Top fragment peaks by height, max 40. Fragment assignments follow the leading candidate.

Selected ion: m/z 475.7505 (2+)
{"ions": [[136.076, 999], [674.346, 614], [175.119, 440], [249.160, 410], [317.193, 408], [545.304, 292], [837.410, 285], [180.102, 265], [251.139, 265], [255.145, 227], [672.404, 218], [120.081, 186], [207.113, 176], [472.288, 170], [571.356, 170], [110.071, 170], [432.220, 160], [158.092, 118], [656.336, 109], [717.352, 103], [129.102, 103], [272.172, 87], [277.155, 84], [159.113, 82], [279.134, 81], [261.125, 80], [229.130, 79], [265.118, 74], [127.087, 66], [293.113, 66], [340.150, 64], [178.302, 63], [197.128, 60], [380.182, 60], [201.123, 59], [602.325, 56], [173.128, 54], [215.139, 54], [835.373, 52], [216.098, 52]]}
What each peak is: 175.12 [y1]; 317.19 [y3]; 432.22 [y4]; 545.30 [y5]; 674.35 [y6]; 837.41 [y7]; 277.16 [b2]; 158.09 [y1-NH3]; 229.13 [y2-NH3]; 656.34 [y6-H2O]; 249.16 [a2]; 265.12 [internal-YE-CO]; 293.11 [internal-YE]; 136.08 [immonium Y]
Top hit: LYEIDAAR
Assignment confidence: almost certain, 99%
Molecular formula: C42H67N11O14
Calculated mass: 949.4869 Da
Explained intensity: 58%
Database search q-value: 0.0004
Source protein: Large ribosomal subunit protein uL23 N-terminal domain-containing protein (O3P69_002228, A0AAW0V678)
Location: 390-397
Species: Scylla paramamosain
Precursor neutral mass: 949.486 Da

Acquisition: The sample was sourced from Scylla paramamosain. Enzyme: trypsin. Fragment spectra were generated by HCD and measured on Orbitrap Fusion Lumos.